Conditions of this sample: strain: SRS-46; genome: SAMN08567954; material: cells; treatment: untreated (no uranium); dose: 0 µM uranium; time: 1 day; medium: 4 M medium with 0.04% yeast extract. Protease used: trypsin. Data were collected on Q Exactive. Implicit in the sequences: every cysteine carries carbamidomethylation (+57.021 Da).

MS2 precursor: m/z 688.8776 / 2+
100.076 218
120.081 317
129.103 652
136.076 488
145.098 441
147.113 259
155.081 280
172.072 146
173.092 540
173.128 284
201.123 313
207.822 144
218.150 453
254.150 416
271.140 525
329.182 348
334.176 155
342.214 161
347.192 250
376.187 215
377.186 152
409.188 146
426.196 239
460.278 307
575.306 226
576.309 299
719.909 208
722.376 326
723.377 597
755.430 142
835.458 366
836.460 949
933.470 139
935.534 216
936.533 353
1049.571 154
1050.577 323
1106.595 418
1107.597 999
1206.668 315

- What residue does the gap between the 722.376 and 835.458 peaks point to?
  Observed difference: 113.082. Matching residue: leucine or isoleucine (L/I). Residue mass: 113.084.

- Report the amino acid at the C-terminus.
  Lysine, symbol K.

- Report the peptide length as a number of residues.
  It contains 13 residues.

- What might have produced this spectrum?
  ATVGNVLFDIEAK
Confidence in the match: 0.99

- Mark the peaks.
  * 120.081 = immonium F
* 129.103 = y1-H2O
* 145.098 = a2
* 147.113 = y1
* 155.081 = b2-H2O
* 173.092 = b2
* 201.123 = y2-NH3
* 218.150 = y2
* 254.150 = b3-H2O
* 271.140 = internal VGN
* 329.182 = b4
* 347.192 = y3
* 376.187 = internal LFD
* 426.196 = b5-NH3
* 460.278 = y4
* 575.306 = y5
* 722.376 = y6
* 835.458 = y7

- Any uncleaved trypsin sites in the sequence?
  No site was missed.

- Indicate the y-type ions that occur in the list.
  y1, y2, y3, y4, y5, y6 and y7.